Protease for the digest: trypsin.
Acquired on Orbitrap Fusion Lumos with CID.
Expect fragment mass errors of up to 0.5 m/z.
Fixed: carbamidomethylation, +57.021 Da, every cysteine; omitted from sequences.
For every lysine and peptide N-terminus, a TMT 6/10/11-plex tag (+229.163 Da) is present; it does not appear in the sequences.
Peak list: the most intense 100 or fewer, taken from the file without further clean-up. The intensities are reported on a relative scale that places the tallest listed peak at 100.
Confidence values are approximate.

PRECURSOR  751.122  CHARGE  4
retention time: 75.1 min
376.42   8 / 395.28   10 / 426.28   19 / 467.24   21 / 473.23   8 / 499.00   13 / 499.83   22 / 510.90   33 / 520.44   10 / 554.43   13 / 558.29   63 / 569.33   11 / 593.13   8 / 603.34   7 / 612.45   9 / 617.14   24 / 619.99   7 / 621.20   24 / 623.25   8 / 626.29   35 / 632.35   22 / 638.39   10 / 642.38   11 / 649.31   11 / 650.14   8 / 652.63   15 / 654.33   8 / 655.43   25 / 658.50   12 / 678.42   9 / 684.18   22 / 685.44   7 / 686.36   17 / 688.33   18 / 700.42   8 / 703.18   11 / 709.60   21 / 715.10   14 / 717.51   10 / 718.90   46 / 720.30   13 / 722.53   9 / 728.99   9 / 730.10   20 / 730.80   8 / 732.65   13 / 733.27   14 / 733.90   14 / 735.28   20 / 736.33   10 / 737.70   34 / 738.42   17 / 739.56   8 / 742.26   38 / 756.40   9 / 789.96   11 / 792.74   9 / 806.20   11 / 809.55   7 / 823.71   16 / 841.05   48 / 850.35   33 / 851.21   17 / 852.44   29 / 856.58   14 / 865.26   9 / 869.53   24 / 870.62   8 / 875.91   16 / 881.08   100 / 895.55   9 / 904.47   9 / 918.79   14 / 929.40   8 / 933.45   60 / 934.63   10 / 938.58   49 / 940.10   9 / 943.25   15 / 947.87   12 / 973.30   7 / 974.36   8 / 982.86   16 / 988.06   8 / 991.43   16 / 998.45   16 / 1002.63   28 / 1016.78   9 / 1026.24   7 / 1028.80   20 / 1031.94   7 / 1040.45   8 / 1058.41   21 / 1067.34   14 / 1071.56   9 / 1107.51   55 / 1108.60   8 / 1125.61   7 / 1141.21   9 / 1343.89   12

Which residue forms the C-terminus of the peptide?
Arginine [R].

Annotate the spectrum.
ion	m/z
y5	632.35
y8 +PGM(ox)	933.45
y9++ +S	510.90
y10 +S	1107.51
y10++	554.43
y13++ +NPV	709.60
y17++	881.08
y18++ +D	938.58
y19++ +Q	1002.63
b3 +SQL	558.29
b4 +P	655.43
b5 +T	756.40
b6 +L	869.53
b14++	850.35
b17++ +PVS	991.43
y13-H2O++	700.42
y18-H2O++	929.40
b4-NH3	638.39
b5-H2O	738.42
b14-H2O++	841.05
b18-H2O++	1026.24
y16++ or b6-NH3	852.44
b5-H2O isotope	739.56
b6 isotope	870.62
y8 isotope	934.63

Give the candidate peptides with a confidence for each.
SQLPTLEQDGGTQNPVSSPGM(ox)SQELR (secure, 99%)

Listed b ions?
b3, b4, b5, b6, b14 and b17.

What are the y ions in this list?
y5, y8, y9, y10, y13, y17, y18 and y19.

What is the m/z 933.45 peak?
You are looking at y8 at m/z 933.45, which corresponds to the last 8 residues (PGMSQELR), charge 1+.